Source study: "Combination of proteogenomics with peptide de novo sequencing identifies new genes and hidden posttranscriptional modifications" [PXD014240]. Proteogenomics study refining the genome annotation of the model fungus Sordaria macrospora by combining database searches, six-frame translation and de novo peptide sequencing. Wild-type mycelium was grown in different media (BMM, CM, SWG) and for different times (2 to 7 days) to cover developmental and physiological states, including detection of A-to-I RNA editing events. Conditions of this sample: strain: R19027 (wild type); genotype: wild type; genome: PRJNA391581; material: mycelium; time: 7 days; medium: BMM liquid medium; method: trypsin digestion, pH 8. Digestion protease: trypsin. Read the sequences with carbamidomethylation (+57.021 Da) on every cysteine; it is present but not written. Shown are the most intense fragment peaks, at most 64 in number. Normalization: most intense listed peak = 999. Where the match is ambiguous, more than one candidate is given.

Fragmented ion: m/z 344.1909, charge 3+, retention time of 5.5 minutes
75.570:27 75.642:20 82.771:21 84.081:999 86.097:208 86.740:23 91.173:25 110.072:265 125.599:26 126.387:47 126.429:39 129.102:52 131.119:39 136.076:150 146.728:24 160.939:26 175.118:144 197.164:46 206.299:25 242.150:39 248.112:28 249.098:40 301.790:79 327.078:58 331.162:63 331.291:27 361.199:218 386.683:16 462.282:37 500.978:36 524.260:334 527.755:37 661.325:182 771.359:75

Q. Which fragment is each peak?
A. 175.118 = y1; 361.199 = y2; 524.260 = y3; 661.325 = y4; 331.162 = y4(2+); 386.683 = y5-NH3(2+); 242.150 = internal-IQ; 84.081 = immonium K-NH3; 86.097 = immonium L/I; 110.072 = immonium H; 136.076 = immonium Y

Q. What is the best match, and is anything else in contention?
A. KIQHYWR - 0.99

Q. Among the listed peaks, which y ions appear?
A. y1, y2, y3 and y4.